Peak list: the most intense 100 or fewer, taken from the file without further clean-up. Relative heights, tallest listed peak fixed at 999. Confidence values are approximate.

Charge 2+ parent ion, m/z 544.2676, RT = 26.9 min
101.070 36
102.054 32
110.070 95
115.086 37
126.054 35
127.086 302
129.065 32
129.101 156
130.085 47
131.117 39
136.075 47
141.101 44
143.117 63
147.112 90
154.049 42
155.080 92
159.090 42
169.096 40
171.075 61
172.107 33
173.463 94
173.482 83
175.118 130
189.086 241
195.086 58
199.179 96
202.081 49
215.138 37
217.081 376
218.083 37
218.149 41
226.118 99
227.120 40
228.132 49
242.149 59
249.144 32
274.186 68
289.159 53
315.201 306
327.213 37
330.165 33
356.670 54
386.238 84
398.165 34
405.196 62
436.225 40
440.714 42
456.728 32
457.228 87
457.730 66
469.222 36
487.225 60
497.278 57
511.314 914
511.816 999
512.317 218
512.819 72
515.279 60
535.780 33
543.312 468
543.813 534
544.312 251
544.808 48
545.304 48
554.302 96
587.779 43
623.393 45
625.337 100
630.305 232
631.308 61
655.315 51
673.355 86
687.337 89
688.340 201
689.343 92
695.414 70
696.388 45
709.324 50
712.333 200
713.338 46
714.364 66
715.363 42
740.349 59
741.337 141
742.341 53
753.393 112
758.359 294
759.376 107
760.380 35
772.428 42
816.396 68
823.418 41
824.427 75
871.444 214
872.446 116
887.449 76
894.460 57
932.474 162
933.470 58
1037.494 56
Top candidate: SEIQDEAPAK [confident]
Modified residues: none
Elemental formula: C45H74N12O19
Cleavages seen: 8 of 9
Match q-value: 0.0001
Observed mass: 1086.521 Da
Peaks accounted for:
m/z 101.070: immonium Q
m/z 102.054: immonium E
m/z 129.101: y1-H2O
m/z 130.085: y1-NH3
m/z 147.112: y1
m/z 189.086: a2
m/z 217.081: b2
m/z 218.083: b2 isotope
m/z 218.149: y2
m/z 315.201: y3
m/z 330.165: b3
m/z 386.238: y4
m/z 436.225: y8 2+
m/z 515.279: y5
m/z 630.305: y6
m/z 631.308: y6 isotope
m/z 740.349: y7-H2O
m/z 741.337: y7-NH3
m/z 742.341: y7-NH3 isotope
m/z 758.359: y7
m/z 871.444: y8
m/z 872.446: y8 isotope

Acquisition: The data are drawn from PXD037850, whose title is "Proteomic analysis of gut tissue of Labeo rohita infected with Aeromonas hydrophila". Source species: Labeo rohita. Sample details: material: intestine tissue; treatment: vehicle (PBS injection); time: 48 hours post infection. Proteins were subjected to digestion with trypsin. For these measurements the instrument was Orbitrap Fusion and fragmentation was done by HCD.